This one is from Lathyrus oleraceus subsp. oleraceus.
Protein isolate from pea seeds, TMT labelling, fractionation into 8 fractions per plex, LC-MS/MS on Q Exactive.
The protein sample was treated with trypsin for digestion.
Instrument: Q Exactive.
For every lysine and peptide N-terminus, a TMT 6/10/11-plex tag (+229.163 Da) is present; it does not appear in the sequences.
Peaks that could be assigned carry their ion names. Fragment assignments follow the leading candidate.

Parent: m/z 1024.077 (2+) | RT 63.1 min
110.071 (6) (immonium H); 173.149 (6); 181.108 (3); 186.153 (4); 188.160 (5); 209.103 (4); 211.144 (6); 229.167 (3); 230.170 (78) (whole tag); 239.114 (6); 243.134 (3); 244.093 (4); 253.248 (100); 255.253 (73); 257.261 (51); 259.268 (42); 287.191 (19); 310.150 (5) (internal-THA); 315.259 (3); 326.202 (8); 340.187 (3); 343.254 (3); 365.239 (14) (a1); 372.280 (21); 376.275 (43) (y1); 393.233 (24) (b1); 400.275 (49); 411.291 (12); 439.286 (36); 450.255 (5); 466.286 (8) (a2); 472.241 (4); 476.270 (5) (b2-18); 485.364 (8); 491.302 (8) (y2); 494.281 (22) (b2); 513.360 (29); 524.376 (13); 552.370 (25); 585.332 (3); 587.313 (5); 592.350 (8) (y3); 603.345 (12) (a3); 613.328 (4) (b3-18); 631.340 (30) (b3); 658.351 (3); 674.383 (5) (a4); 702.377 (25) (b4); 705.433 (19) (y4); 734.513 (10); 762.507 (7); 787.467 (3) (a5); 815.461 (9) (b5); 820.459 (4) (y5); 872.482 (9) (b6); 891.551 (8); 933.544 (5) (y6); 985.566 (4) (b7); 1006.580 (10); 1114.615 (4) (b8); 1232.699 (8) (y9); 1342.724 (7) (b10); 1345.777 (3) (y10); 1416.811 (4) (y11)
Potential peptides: {"YTHALGLELDLTDK": 0.99}
Modified residues: only the fixed ones; Chemical formula: C87[13C]8H153N19[15N]2O28; Theoretical neutral mass: 2046.1403 Da; Share of listed intensity explained: 39%; Cleavages seen: 13 of 13; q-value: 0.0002; Order not fixed by the main ion series: none